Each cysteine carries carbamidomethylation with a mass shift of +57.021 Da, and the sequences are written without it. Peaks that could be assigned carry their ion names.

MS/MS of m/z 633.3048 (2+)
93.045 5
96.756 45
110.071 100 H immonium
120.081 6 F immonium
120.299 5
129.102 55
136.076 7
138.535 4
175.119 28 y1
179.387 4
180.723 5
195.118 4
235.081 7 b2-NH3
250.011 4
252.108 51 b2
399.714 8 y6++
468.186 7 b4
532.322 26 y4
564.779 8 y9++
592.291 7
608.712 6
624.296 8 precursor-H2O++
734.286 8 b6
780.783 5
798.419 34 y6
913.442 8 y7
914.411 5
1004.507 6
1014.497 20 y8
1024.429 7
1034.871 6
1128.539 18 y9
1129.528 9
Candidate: HNTDHEPLFR 0.99
Modifications: none | Molecular formula: C55H80N18O17 | Calculated monoisotopic mass: 1264.5949 Da | Explained intensity: 64% | Backbone bonds with an ion: 6 of 9 | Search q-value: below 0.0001 | Protein match: Xaa-Pro dipeptidase (TRIADDRAFT_23568, B3RVN9) | Observed mass: 1264.595 Da

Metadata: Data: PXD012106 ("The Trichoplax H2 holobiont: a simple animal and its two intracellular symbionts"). Species of origin: Trichoplax sp. H2. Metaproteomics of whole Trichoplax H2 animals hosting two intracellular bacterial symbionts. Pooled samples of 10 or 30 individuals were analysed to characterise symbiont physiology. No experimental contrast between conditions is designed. Recorded for this sample: material: whole animals. Protein cleavage by trypsin. Precursors were fragmented using HCD; instrument: Q Exactive.